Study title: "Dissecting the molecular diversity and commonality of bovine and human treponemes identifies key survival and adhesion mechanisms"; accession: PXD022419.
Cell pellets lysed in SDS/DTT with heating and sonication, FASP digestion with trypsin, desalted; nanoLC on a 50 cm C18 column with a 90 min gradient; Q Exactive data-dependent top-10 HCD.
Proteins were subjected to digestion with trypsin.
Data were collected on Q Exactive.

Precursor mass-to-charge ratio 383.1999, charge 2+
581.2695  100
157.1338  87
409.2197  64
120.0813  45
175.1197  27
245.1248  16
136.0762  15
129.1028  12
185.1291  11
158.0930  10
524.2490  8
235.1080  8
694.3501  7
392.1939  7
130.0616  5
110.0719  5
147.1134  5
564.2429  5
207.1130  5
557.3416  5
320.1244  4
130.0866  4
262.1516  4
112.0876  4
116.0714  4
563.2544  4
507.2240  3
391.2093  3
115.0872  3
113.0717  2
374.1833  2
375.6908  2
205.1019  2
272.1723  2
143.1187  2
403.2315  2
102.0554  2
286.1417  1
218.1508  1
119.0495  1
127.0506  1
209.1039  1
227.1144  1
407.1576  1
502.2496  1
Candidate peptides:
- ALGDFSR - 99%
Share of listed intensity explained: 84%; Cleavages seen: 6 of 6; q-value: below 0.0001; Residues the ladder does not order: none
Ions assigned: y1 (175.1197), y2 (262.1516), y3 (409.2197), y4 (524.2490), y5 (581.2695), y6 (694.3501), b2 (185.1291), y1-NH3 (158.0930), y2-NH3 (245.1248), y3-H2O (391.2093), y3-NH3 (392.1939), y4-NH3 (507.2240), y5-H2O (563.2544), y5-NH3 (564.2429), a2 (157.1338), FS-CO internal (207.1130), FS internal (235.1080), LGD internal (286.1417), GDF internal (320.1244), GDFS internal (407.1576), R-NH3 immonium (112.0876), F immonium (120.0813)